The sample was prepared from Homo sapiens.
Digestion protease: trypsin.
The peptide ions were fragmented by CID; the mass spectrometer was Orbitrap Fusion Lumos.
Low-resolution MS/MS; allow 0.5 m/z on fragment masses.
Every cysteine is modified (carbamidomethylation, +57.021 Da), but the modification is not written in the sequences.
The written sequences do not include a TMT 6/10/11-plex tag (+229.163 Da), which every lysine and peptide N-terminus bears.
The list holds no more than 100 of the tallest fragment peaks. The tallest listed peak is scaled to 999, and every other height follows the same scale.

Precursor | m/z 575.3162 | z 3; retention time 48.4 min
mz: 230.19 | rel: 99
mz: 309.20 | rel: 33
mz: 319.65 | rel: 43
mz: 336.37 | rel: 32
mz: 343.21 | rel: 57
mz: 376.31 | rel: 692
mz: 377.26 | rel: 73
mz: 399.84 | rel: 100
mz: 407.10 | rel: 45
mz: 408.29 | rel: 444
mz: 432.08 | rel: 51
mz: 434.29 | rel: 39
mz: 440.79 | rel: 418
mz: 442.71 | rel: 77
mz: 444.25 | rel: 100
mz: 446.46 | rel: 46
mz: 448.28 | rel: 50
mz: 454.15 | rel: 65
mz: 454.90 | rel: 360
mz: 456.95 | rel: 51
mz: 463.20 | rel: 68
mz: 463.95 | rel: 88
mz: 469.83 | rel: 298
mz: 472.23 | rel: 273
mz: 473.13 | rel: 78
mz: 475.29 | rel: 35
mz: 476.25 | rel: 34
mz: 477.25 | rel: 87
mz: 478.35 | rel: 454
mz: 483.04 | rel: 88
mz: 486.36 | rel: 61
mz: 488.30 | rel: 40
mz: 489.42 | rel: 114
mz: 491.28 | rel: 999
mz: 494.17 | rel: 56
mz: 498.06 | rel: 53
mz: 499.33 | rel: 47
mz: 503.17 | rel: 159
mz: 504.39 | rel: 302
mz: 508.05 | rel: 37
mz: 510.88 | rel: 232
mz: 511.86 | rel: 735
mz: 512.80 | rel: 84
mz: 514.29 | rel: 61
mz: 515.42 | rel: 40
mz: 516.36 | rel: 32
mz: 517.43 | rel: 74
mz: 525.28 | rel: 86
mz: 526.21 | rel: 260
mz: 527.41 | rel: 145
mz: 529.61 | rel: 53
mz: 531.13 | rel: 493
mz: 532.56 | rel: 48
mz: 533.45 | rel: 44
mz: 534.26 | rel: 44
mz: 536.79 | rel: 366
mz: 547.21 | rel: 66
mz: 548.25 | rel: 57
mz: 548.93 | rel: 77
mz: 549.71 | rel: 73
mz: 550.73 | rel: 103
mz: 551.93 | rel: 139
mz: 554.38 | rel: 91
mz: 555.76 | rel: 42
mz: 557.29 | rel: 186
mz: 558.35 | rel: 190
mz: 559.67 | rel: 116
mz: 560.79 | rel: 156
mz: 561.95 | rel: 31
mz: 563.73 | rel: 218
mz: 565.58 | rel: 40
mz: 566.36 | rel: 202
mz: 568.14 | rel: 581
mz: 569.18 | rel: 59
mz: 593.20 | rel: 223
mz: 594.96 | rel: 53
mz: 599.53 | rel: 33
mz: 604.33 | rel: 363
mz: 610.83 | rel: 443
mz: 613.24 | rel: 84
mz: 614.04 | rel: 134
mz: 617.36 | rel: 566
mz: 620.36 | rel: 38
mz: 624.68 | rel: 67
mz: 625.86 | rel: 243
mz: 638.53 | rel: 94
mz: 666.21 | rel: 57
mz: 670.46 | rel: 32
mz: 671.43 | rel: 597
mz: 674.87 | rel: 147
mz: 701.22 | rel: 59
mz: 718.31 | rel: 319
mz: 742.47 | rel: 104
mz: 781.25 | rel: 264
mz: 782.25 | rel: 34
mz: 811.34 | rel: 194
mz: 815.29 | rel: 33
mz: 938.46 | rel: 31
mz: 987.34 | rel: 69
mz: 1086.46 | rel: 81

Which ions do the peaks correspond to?
- 343.21: b1
- 376.31: y1
- 377.26: y1+i
- 408.29: y5^2
- 442.71: y6-H3PO4^2
- 444.25: b2
- 454.90: b7-H3PO4^2
- 478.35: y7-H3PO4^2
- 491.28: y2
- 511.86: b8-H3PO4^2
- 525.28: b3-H2O
- 551.93: b8-H2O^2
- 560.79: b8^2
- 604.33: y3
- 617.36: b9^2
- 625.86: b10-H3PO4^2
- 671.43: b4
- 674.87: b10^2
- 718.31: y4
- 742.47: b5

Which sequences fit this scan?
ITVQAS[+79.9663]PNLDK
Match confidence: 99%

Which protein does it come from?
Mitogen-activated protein kinase kinase kinase 21 (MAP3K21, Q5TCX8), residues 523 to 533.

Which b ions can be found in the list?
b1, b2, b4, b5, b8, b9 and b10.

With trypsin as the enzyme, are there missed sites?
No site was missed.

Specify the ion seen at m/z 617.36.
m/z 617.36 is due to b9^2, that is, the first 9 residues (ITVQASPNL), charge 2+.